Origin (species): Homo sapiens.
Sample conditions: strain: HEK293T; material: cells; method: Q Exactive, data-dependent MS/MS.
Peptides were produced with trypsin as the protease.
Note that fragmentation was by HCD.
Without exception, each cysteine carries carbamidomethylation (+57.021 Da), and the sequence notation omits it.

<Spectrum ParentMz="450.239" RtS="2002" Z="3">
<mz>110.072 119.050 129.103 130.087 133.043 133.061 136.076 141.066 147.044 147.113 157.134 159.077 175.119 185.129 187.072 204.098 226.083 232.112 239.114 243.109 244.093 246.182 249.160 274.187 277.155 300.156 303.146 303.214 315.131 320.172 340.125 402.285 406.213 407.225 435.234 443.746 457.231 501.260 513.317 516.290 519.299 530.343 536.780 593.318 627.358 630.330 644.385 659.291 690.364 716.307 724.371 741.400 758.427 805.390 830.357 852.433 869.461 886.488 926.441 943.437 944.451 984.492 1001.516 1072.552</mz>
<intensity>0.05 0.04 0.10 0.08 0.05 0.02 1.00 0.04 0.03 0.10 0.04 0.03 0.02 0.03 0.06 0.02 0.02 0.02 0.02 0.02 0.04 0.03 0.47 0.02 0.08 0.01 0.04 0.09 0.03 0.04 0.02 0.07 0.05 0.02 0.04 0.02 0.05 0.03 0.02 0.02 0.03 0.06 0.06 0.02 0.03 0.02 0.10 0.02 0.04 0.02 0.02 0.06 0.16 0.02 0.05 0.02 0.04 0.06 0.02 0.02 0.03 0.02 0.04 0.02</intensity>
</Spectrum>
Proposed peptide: YLADQNNQVRK
Confidence: 99%
Also possible: nothing close
Mods: none
Elemental formula: C57H93N19O19
Explained intensity: 77%
Backbone bonds with an ion: 10 of 10
Protein: Serine/threonine-protein phosphatase 4 regulatory subunit 1 (PPP4R1, Q8TF05)
Protein positions: 139-149
Interpreted peaks:
m/z 147.11: y1
m/z 303.21: y2
m/z 402.29: y3
m/z 530.34: y4
m/z 644.39: y5
m/z 758.43: y6
m/z 886.49: y7
m/z 443.75: y7++
m/z 1001.52: y8
m/z 501.26: y8++
m/z 1072.55: y9
m/z 536.78: y9++
m/z 593.32: y10++
m/z 277.16: b2
m/z 129.10: y1-H2O
m/z 130.09: y1-NH3
m/z 513.32: y4-NH3
m/z 627.36: y5-NH3
m/z 741.40: y6-NH3
m/z 869.46: y7-NH3
m/z 435.23: y7-NH3++
m/z 984.49: y8-NH3
m/z 249.16: a2
m/z 157.13: LA-CO internal
m/z 159.08: AD-CO internal
m/z 185.13: LA internal
m/z 187.07: AD internal
m/z 243.11: QN internal
m/z 244.09: DQ internal
m/z 300.16: LAD internal
m/z 315.13: ADQ internal
m/z 136.08: Imm-Y
Looks chimeric with: YRHSDGNLCVK (3+), giving y2 246.18, b2 320.17, y3 406.21, b3 457.23, y4 519.30, b5 659.29, y6 690.36, b6 716.31, y7 805.39, b7 830.36, b8 943.44